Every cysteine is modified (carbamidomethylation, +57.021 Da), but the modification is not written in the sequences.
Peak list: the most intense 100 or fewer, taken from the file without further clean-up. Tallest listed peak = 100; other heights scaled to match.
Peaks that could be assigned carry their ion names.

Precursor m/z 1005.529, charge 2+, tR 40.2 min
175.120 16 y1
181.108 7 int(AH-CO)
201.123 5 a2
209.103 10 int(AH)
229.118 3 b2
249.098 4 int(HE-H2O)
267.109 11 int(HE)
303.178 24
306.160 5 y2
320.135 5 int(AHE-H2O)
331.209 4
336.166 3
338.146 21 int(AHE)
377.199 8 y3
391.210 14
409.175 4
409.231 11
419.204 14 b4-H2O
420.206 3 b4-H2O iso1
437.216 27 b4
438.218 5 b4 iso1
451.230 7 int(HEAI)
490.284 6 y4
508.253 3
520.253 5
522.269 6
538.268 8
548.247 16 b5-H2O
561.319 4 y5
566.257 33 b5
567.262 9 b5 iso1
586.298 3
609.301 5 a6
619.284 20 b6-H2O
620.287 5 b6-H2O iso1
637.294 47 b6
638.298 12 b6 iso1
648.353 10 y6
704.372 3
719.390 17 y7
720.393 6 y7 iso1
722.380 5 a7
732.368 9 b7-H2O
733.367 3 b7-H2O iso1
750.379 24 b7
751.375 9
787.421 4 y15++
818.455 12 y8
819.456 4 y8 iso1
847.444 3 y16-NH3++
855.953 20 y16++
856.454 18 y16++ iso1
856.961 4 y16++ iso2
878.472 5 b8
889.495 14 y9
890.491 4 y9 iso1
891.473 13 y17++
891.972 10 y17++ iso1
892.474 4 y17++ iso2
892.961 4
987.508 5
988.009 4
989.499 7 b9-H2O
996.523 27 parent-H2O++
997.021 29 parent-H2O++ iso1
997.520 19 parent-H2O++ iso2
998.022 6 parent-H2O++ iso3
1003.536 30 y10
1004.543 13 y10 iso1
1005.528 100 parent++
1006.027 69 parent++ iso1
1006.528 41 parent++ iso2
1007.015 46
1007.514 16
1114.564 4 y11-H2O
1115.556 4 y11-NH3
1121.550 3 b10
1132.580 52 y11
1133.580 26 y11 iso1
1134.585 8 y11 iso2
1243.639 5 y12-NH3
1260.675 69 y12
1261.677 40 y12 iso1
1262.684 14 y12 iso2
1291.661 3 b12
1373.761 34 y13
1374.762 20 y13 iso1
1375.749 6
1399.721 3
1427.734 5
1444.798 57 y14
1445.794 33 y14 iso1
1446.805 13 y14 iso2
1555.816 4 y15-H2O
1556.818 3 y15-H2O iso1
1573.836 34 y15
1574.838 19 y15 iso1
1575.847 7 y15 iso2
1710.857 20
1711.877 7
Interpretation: EVAHEAIKENAVASALAMR
Confidence: 99%
Other possibilities: nothing close
Mods: none
Calculated monoisotopic mass: 2009.0364 Da
Backbone bonds with an ion: 17 of 18
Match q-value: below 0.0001
From protein: Adenylosuccinate lyase (purB, A0ABY6I271)
Location: 392-410
Protein's organism: Streptomyces peucetius

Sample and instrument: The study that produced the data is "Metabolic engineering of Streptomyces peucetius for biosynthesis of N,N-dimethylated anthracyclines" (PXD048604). The sample derives from Streptomyces peucetius subsp. caesius. Protease: trypsin. Precursors were fragmented using HCD; instrument: Q Exactive HF.